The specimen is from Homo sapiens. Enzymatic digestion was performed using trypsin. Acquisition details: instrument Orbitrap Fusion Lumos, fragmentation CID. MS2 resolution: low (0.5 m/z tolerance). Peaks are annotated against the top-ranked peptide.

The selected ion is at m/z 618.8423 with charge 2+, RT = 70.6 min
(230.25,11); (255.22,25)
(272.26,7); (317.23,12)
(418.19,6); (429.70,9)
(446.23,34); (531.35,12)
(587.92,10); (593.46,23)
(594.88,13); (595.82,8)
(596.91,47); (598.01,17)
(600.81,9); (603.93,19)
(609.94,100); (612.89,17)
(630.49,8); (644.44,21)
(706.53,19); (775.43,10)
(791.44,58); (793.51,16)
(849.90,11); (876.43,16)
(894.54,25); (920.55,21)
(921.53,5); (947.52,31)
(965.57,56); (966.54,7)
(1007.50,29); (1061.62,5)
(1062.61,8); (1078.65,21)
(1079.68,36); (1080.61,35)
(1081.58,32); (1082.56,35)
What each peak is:
255.22: y2-NH3+
272.26: y2+
317.23: b1+
418.19: a2+
446.23: b2+
531.35: y5+
593.46: b3+
609.94: parent-H2O++
644.44: y6+
706.53: b4+
775.43: b5-H2O+
791.44: y7+
793.51: b5+
894.54: b6+
920.55: y8+
921.53: y8+ 13C
947.52: b7-H2O+
965.57: b7+
966.54: b7+ 13C
1062.61: b8+
Match: (tmt)-SEFLSTAPR
Match probability: 99%
Modified residues: a TMT 6/10/11-plex tag on the N-terminus
Elemental formula: C52[13C]4H90N13[15N]O17
Mass error: -1.0 ppm
Intensity explained: 56%
Protein's organism: Homo sapiens
Measured neutral mass: 1235.670 Da